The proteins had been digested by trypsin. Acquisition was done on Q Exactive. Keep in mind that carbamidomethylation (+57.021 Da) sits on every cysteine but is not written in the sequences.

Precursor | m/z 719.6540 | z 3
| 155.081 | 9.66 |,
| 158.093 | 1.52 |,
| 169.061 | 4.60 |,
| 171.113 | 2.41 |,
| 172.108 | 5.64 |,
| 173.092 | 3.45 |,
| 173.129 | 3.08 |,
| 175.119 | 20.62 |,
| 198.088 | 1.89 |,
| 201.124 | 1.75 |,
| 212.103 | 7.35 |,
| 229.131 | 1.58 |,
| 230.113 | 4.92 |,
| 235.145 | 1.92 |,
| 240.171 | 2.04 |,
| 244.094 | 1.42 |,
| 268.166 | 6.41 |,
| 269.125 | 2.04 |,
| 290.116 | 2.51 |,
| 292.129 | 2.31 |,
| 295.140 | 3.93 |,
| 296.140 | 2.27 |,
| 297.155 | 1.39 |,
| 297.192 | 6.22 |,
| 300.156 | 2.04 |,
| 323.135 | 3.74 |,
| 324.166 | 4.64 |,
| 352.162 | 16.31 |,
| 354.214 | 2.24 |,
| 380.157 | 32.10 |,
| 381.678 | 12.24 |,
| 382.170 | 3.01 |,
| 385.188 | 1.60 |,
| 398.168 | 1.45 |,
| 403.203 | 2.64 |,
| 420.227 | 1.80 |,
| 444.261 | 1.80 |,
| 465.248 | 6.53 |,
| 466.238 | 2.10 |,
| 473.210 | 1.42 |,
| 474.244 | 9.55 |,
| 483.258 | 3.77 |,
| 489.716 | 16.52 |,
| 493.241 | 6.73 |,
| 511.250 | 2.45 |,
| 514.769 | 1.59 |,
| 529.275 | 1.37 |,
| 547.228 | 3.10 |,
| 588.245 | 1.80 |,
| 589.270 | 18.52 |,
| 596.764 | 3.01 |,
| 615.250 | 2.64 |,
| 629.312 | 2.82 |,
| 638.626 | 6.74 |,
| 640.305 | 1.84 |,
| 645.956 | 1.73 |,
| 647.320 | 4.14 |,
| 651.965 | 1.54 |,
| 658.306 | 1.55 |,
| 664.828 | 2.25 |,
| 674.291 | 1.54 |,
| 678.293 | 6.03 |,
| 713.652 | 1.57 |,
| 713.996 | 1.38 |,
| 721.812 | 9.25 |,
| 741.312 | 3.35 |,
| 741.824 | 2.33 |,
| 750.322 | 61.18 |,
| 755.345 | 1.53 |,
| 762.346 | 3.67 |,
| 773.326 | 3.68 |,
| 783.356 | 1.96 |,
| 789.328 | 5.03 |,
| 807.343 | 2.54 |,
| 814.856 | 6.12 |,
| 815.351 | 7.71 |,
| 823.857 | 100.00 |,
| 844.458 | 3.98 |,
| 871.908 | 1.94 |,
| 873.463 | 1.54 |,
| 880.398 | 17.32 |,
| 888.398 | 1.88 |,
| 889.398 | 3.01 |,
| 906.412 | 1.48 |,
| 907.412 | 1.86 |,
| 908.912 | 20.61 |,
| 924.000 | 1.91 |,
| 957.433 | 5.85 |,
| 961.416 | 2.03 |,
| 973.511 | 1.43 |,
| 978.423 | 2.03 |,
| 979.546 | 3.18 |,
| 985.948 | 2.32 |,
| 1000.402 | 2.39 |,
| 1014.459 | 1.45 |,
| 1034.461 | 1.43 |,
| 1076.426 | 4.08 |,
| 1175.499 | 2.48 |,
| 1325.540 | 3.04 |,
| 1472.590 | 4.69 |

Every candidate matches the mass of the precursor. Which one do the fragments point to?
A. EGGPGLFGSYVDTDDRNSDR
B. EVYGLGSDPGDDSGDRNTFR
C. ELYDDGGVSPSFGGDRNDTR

Answer: A (EGGPGLFGSYVDTDDRNSDR). Count the b and y ions that match: 21 for A, 2 for B and 2 for C.

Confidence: 0.99
Matched peaks:
- y1, 175.12
- y5, 647.32
- y5(2+), 324.17
- y6, 762.35
- y6(2+), 381.68
- y8, 978.42
- y8(2+), 489.72
- y9(2+), 547.23
- y10(2+), 596.76
- y11(2+), 678.29
- y12(2+), 721.81
- y13(2+), 750.32
- y14(2+), 823.86
- y15(2+), 880.40
- y16(2+), 908.91
- y17(2+), 957.43
- y17(3+), 638.63
- y18(2+), 985.95
- y19(2+), 1014.46
- b3, 244.09
- b5, 398.17
- b6, 511.25
- y1-NH3, 158.09
- y4-H2O, 473.21
- y5-H2O, 629.31
- y9-NH3, 1076.43
- y10-NH3, 1175.50
- y10-NH3(2+), 588.25
- y13-H2O(2+), 741.31
- y14-H2O(2+), 814.86
- y14-NH3(2+), 815.35
- b2-H2O, 169.06
- b4-H2O, 323.14
- b5-H2O, 380.16
- b6-H2O, 493.24
- b7-H2O, 640.31
- a6, 483.26
- precursor-H2O(3+), 713.65
- int. GP, 155.08
- int. GL, 171.11
- int. GGP, 212.10
- int. PGL, 268.17
- int. GGPG, 269.13
- int. FGS, 292.13